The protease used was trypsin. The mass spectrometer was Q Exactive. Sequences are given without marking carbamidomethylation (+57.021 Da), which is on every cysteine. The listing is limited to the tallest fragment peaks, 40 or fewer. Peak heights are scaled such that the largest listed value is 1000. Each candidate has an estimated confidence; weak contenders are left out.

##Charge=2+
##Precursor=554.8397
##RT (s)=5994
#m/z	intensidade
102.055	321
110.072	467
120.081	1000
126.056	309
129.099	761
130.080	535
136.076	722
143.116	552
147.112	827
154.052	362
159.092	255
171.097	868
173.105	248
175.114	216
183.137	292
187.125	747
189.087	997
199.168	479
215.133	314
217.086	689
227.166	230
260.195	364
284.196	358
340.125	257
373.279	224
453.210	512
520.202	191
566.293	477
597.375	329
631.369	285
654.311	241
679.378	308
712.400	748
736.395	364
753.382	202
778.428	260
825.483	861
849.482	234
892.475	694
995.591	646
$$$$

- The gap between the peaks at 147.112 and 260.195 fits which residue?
  With a residue mass of 113.084, leucine or isoleucine (L/I) matches the gap of 113.083.

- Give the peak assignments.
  {"110.07": "imm. H", "143.12": "a2", "147.11": "y1", "260.20": "y2", "284.20": "b3", "340.13": "internal DSH", "373.28": "y3", "453.21": "internal LDSH", "597.38": "y5", "712.40": "y6", "736.40": "b7", "825.48": "y7", "849.48": "b8", "995.59": "y9"}

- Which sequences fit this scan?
  LGLLDSHLIK
How sure: secure

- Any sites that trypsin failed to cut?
  No missed cleavages.

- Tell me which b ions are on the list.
  b3, b7 and b8.

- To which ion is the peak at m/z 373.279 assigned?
  The ion observed at m/z 373.279 is y3. It represents the last 3 residues (LIK), charge 1+.

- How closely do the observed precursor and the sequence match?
  The error is -0.3 ppm relative to the theoretical m/z of 554.8399.